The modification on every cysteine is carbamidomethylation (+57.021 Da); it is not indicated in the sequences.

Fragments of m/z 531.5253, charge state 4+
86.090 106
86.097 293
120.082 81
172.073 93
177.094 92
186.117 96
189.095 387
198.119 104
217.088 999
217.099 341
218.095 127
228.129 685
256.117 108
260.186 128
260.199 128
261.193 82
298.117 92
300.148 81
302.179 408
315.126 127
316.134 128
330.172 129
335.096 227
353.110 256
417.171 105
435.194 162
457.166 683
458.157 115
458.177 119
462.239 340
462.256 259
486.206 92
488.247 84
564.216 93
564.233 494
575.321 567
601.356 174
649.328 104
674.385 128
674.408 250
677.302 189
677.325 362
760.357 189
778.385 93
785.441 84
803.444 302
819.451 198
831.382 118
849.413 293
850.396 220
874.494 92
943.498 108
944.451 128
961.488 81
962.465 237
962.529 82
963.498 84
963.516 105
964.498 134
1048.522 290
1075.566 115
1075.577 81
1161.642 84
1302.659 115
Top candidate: RYDELTALLSSAEVISDIK, 0.99
Modified residues: none; Molecular formula: C93H155N23O33; Error: -20.5 ppm; Bond coverage: 12 of 18; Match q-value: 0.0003; Precursor neutral mass: 2122.072 Da; Order not shown by the fragments: R1-D3, V14-I15, S16-D17, I18-K19
Identified fragments: imm(L/I) 86.097, y2 260.199, b3 435.194, y4 462.256, b4 564.233, a5 649.328, y6 674.408, b5 677.325, b6-H2O 760.357, b6 778.385, y7-H2O 785.441, y7 803.444, b7 849.413, y8 874.494, y9-H2O 943.498, b9 1075.577, y11 1161.642, b12-H2O 1302.659

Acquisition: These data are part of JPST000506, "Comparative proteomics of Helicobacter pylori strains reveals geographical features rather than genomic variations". The sample: organism: Helicobacter pylori. Cleavage enzyme: trypsin.